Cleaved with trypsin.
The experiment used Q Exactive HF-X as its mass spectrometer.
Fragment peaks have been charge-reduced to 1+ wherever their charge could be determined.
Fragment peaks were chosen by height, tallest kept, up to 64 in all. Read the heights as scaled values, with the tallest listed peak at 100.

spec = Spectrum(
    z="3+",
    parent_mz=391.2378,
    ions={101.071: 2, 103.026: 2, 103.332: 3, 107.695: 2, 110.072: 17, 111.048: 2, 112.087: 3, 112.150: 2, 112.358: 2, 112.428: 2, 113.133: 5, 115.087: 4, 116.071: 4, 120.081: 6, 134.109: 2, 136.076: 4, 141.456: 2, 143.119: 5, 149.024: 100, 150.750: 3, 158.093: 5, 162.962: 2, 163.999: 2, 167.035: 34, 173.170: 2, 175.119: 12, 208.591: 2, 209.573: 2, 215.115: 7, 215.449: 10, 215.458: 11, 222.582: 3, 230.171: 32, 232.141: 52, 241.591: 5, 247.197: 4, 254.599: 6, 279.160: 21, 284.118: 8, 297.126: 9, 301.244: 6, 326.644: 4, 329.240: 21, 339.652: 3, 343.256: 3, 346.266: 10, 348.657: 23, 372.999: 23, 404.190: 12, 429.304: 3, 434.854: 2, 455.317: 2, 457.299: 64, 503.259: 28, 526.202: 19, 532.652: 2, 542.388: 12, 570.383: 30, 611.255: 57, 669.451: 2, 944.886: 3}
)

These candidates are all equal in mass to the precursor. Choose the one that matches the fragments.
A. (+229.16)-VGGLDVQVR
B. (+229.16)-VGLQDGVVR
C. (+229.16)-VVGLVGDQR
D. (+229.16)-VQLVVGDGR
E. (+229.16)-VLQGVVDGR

(D)

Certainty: very strong
Assignments: 457.299 (b2); 232.141 (y2); 230.171 (intact tag); 570.383 (b3); 503.259 (y5); 329.240 (b1); 404.190 (y4); 175.119 (y1); 542.388 (a3); 215.115 (y2-NH3); 301.244 (a1); 158.093 (y1-NH3); 429.304 (a2); 112.087 (R-NH3 immonium); 101.071 (Q immonium); 669.451 (b4)